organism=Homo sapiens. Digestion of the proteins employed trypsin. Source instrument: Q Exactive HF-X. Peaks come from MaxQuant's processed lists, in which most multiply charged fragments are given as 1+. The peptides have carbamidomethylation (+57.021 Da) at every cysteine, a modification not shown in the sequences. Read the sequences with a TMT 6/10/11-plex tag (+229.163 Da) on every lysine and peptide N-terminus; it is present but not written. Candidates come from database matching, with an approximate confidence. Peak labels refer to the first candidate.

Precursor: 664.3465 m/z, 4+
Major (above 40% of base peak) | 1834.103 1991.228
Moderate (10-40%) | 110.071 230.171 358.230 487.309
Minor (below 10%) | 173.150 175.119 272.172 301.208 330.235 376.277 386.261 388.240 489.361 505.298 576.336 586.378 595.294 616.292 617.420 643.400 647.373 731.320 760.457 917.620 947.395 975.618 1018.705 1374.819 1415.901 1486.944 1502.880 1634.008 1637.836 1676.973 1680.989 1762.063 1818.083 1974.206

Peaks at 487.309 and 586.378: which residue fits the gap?
The gap equals 99.069 and corresponds to valine (V), which has a residue mass of 99.068.

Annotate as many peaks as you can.
y1+ +R at 175.12, y4+ +FYM at 616.29, y5+ +D at 731.32, y7+ +TD at 947.40, y11+ at 1637.84, b1+ +A at 301.21, b2+ +S at 388.24, b3+ +V at 487.31, b4+ +V at 586.38, b5+ +G at 643.40, immonium H at 110.07, intact tag at 230.17

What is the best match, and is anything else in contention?
ASVVGTDGTPKVHTDDFYMR
Confidence in the match: confident